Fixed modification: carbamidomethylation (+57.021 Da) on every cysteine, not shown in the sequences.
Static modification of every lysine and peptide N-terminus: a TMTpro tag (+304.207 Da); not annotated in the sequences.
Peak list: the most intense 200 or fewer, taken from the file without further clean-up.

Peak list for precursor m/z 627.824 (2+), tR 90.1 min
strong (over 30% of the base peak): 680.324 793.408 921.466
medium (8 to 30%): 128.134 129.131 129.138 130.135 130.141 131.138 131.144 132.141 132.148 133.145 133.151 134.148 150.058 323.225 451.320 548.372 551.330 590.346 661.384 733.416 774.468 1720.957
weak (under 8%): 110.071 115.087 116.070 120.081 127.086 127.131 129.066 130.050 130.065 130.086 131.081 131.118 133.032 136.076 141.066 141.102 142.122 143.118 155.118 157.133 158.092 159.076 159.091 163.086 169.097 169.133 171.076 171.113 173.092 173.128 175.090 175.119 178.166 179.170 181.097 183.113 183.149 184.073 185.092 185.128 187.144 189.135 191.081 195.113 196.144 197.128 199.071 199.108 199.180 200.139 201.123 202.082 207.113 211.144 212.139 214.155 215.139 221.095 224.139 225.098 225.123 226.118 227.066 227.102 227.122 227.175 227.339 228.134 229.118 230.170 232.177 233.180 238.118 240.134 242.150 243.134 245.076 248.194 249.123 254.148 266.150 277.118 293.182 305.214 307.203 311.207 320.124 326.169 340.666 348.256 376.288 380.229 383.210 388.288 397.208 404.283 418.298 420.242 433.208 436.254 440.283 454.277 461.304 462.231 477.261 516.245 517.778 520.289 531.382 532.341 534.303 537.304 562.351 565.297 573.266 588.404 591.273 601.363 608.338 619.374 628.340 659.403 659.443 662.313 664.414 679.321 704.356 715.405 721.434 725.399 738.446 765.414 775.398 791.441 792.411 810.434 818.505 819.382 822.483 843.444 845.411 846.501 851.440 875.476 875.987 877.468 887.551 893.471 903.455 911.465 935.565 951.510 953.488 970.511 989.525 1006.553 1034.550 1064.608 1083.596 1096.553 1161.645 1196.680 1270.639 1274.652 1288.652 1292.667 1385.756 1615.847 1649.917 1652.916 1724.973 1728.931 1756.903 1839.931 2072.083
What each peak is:
- 150.058: y1
- 221.095: y2
- 436.254: b1
- 565.297: b2
- 680.324: b3
- 793.408: b4
- 921.466: b5
- 1034.550: b6
- 662.313: b3-H2O
- 775.398: b4-H2O
- 903.455: b5-H2O
- 537.304: a2
- 765.414: a4
- 893.471: a5
- 1006.553: a6
- 305.214: cleaved tag
- 127.131: reporter
- 128.134: reporter
- 129.131: reporter
- 129.138: reporter
- 130.135: reporter
- 130.141: reporter
- 131.138: reporter
- 131.144: reporter
- 132.141: reporter
- 132.148: reporter
- 133.145: reporter
- 133.151: reporter
- 134.148: reporter
Top hit: MEDIQLAM (confidence 0.99)
Modifications: only the fixed ones | Elemental formula: C47[13C]7H92N10[15N]2O17S2 | Monoisotopic mass: 1253.6320 Da | Source protein: Dmx-like 2 (Dmxl2, F1M3W5) | Residues: 1746-1753 | Neutral mass: 1253.633 Da | Specificity: one end was not made by the enzyme

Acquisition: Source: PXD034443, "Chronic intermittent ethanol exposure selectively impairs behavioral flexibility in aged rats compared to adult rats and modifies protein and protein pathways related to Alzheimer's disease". The material is from Rattus norvegicus. Protein cleavage by trypsin. MS/MS acquired on Q Exactive HF.